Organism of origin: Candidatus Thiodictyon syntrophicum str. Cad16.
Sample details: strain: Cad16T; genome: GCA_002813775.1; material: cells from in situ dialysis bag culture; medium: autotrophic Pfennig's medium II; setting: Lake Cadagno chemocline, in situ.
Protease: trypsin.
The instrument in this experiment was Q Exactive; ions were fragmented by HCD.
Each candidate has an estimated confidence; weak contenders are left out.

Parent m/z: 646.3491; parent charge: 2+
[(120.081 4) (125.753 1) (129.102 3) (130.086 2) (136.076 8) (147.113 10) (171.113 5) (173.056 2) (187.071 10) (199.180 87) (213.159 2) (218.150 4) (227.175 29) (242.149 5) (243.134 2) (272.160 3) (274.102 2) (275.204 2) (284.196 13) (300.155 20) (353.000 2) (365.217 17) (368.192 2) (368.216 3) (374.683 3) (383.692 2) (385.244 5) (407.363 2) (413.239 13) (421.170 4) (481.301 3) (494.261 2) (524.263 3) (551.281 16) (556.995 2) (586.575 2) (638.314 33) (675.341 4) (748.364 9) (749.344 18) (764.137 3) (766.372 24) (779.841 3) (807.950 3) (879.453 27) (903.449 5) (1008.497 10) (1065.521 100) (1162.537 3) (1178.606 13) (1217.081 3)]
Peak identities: 147.113 = y1 | 218.150 = y2 | 365.217 = y3 | 494.261 = y4 | 551.281 = y5 | 638.314 = y6 | 766.372 = y7 | 383.692 = y7 2+ | 879.453 = y8 | 1008.497 = y9 | 1065.521 = y10 | 1178.606 = y11 | 227.175 = b2 | 284.196 = b3 | 413.239 = b4 | 129.102 = y1-H2O | 130.086 = y1-NH3 | 748.364 = y7-H2O | 749.344 = y7-NH3 | 374.683 = y7-H2O 2+ | 524.263 = y10-H2O 2+ | 199.180 = a2 | 385.244 = a4 | 171.113 = internal-LG | 187.071 = internal-GE | 242.149 = internal-IQ | 243.134 = internal-EI | 274.102 = internal-SGE | 300.155 = internal-LGE | 421.170 = internal-SGEF | 120.081 = imm(F)
Proposed peptide: ILGEIQSGEFAK
P(correct): 99%
Modifications: none
Error: +1.3 ppm
Backbone bonds with an ion: 11 of 11
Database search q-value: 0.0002
Protein match: Ketol-acid reductoisomerase (NADP(+)) (ilvC, A0A2K8UEJ0)
Protein positions: 279-290
Organism: Candidatus Thiodictyon